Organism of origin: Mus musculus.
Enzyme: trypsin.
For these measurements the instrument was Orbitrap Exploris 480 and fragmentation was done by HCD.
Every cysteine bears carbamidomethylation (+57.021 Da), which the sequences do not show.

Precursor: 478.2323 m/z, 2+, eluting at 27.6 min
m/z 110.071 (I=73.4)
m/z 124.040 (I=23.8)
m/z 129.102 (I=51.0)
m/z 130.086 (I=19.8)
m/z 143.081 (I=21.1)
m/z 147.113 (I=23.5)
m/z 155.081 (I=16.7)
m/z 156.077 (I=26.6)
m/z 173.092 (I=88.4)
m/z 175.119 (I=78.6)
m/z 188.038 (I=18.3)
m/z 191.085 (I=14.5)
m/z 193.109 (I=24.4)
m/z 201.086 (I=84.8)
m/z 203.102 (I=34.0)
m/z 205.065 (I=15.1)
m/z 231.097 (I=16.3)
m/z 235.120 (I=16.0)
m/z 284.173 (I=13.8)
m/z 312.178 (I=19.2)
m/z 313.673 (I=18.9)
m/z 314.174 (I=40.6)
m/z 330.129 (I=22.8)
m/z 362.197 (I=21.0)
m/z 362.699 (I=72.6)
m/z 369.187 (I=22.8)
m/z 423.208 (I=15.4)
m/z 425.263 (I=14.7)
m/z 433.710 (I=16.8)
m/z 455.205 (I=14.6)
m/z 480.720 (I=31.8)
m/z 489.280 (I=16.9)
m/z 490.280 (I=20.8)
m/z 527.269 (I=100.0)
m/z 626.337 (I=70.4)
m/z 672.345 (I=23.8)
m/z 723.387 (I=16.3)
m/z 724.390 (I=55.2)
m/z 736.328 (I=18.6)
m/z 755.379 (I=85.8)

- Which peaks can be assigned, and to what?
  y_1 +R 175.119 | y_2 +H 312.178 | y_4 +SQ 527.269 | y_5 +V 626.337 | y_5^2 313.673 | y_6 +E 755.379 | b_2 +AE 201.086 | b_3 +E 330.129 | y_3-NH3 423.208 | y_6-H2O^2 369.187 | y_7-H2O^2 433.710 | a_2 173.092 | immonium H 110.071

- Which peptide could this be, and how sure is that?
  {"AEEVSQHR": 0.99}

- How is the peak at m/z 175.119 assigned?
  The m/z 175.119 peak is y_1, meaning the last residue (R), charge 1+.

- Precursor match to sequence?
  A theoretical m/z of 478.2332 puts the error at -1.9 ppm.

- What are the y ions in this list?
  y1, y2, y4, y5 and y6.

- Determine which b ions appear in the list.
  b2 and b3.